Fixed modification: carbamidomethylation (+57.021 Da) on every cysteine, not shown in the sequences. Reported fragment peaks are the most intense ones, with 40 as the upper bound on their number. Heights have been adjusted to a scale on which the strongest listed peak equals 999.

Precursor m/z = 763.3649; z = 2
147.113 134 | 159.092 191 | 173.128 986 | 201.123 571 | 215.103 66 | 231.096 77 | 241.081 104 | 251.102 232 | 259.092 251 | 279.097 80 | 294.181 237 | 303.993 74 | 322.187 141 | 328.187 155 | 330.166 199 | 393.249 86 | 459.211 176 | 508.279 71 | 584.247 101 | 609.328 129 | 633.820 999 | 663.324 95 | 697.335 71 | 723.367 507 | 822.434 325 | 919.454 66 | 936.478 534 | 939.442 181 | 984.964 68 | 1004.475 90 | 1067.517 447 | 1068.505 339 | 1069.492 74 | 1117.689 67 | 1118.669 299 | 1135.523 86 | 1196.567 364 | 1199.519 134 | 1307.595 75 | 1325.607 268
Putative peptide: SLEEMNVNTDVFK [99%]
Mods: none
Molecular formula: C65H104N16O24S
Theoretical neutral mass: 1524.7130 Da
Intensity explained: 61%
Cleavages seen: 11 of 12
Precursor neutral mass: 1524.715 Da
Fragment annotation:
m/z 147.113: y(1)
m/z 294.181: y(2)
m/z 393.249: y(3)
m/z 508.279: y(4)
m/z 609.328: y(5)
m/z 723.367: y(6)
m/z 822.434: y(7)
m/z 936.478: y(8)
m/z 1067.517: y(9)
m/z 1196.567: y(10)
m/z 1325.607: y(11)
m/z 201.123: b(2)
m/z 330.166: b(3)
m/z 459.211: b(4)
m/z 919.454: y(8)-NH3
m/z 1307.595: y(11)-H2O
m/z 173.128: a(2)
m/z 231.096: int EE-CO
m/z 241.081: int EE-H2O
m/z 259.092: int EE
Likely interfering peptide: VDIMENQIM[Oxidation]DFR, charge 2, m/z 763.85; its peaks: b(2) 215.103, y(2) 322.187, b(3) 328.187, y(4) 584.247, y(5) 697.335, y(9) 1199.519

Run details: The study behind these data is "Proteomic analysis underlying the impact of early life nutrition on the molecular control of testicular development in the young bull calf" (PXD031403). The biological source of the sample is Bos taurus. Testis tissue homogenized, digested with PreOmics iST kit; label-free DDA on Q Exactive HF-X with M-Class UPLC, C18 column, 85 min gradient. Sample conditions: material: testes parenchyma. Digestion: trypsin. Frag. method: HCD.